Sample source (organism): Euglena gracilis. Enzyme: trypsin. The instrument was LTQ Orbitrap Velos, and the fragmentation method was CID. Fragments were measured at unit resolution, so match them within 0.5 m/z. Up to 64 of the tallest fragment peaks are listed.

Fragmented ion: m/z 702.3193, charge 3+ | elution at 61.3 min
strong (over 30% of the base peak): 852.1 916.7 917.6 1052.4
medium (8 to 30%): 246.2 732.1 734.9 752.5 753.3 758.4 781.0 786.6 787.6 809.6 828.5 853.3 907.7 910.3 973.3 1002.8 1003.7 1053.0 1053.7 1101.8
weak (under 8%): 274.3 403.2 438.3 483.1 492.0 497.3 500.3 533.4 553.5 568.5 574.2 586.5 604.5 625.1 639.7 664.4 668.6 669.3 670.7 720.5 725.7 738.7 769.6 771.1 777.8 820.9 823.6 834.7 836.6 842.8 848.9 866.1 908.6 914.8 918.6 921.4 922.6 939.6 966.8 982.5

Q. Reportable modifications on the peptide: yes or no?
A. Yes, list carbamidomethylation on C1.

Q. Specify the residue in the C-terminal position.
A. Residue: lysine (K).

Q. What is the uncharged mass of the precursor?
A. Evaluating 3 × (m/z − 1.00728) gives 2103.936 Da.

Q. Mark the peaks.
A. a2 at 246.2, b2 at 274.3, b3 at 403.2, y3 at 438.3, y13^2+ at 786.6, y14^2+ at 852.1, y15^2+ at 916.7, y16^2+ at 973.3, y8 at 982.5, b8 at 1052.4, y9 at 1053.7

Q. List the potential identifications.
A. C(+57.02)LEMFEELAENADDYKK
P(correct): 0.90

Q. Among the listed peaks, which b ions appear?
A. b2, b3 and b8.

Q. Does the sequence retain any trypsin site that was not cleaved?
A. Missed after K16; count 1.

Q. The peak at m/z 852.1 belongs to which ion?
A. m/z 852.1 is assigned as y14^2+, that is, the last 14 residues (MFEELAENADDYKK), charge 2+.

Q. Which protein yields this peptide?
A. Heat shock protein 90 (Q6WGI6), residues 368 to 384; the same sequence is also encoded elsewhere (other genes: 1).